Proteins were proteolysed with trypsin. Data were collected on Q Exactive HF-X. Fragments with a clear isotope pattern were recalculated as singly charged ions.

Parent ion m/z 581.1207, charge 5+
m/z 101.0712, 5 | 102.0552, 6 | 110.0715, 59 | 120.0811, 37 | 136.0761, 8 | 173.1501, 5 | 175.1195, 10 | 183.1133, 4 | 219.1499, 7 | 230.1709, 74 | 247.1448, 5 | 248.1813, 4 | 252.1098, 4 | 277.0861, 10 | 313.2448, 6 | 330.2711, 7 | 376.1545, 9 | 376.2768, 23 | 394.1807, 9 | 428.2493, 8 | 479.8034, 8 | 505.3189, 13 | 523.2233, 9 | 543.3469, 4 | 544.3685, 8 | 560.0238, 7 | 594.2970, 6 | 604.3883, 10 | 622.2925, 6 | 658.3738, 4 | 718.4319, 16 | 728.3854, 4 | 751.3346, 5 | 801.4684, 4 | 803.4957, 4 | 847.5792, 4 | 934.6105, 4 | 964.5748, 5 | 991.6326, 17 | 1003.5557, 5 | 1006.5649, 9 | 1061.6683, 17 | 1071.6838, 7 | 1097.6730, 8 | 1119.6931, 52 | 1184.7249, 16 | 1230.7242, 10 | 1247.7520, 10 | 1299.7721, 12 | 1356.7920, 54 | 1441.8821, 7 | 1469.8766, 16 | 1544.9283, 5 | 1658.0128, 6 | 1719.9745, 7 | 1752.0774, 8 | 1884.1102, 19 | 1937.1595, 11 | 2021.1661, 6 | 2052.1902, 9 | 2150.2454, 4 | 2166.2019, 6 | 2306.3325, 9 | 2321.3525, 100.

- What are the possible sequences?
    FVM[Oxidation]EVEVDGQK[TMT6plex]FQGAGSNK[TMT6plex]K[TMT6plex] (99%)

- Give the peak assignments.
  101.0712	Imm-Q
102.0552	Imm-E
120.0811	Imm-F
219.1499	a2
230.1709	cleaved tag
247.1448	b2
376.1545	int. VM[Oxidation]E
376.2768	y1
394.1807	b3
523.2233	b4
543.3469	int. GQK[TMT6plex]
594.2970	a5
622.2925	b5
658.3738	int. DGQK[TMT6plex]
751.3346	b6
847.5792	y3
934.6105	y4
991.6326	y5
1119.6931	y7
1230.7242	y8-NH3
1247.7520	y8
1752.0774	y10
1937.1595	y12
2052.1902	y13

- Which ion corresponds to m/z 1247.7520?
  Ion y8 is the peak at m/z 1247.7520: the last 8 residues (QGAGSNKK), charge 1+.

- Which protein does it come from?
  Interleukin enhancer-binding factor 3 (ILF3, Q12906), residues 555 to 574.

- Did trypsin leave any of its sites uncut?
  2 (after K11 and K19).

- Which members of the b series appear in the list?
  b2, b3, b4, b5 and b6.